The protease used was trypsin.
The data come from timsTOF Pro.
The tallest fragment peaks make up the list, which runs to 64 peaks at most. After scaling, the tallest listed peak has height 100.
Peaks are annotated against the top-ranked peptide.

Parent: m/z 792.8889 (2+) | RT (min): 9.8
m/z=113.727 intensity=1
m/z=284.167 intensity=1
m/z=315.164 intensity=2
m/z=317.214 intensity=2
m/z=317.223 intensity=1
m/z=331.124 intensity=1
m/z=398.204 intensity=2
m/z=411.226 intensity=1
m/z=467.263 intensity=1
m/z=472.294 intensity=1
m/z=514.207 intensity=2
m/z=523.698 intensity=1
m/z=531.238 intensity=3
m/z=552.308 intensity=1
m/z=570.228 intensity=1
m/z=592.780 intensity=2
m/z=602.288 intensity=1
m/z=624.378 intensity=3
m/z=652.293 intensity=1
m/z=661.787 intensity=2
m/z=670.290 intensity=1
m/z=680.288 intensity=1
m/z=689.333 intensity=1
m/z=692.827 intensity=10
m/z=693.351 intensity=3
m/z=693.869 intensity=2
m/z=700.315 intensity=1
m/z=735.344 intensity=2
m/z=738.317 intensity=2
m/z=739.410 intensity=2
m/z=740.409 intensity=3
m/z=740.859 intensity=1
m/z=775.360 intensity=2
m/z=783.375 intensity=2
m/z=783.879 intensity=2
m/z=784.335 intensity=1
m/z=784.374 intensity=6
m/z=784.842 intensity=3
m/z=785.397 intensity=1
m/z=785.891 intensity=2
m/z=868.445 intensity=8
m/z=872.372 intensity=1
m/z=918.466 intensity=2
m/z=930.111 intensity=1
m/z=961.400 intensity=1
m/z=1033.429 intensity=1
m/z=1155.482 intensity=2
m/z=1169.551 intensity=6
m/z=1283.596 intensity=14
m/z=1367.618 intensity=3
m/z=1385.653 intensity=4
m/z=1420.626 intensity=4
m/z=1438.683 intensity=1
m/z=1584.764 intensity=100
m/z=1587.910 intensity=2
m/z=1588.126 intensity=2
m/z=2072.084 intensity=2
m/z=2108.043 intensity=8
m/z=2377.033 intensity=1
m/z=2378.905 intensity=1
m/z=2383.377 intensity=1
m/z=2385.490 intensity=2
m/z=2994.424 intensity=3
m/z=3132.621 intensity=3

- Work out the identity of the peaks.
  - y3, 317.214
- y5, 624.378
- y6, 739.410
- y7, 868.445
- y9, 1169.551
- y10, 1283.596
- y11 2+, 692.827
- b5, 531.238
- b8, 961.400
- b9, 1155.482
- b11 2+, 670.290
- b12, 1438.683
- y11-NH3, 1367.618
- y12-NH3 2+, 740.859
- b4-H2O, 398.204
- b5-NH3, 514.207
- b11-NH3 2+, 661.787
- b12-H2O, 1420.626
- parent-H2O 2+, 783.879
- parent-NH3 2+, 784.374
- parent, 1584.764
- int. TND, 331.124

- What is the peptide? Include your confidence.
  SLTNDWEDH[+57.0215]LAVK (confidence 0.90)

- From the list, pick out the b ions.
  b5, b8, b9, b11 and b12.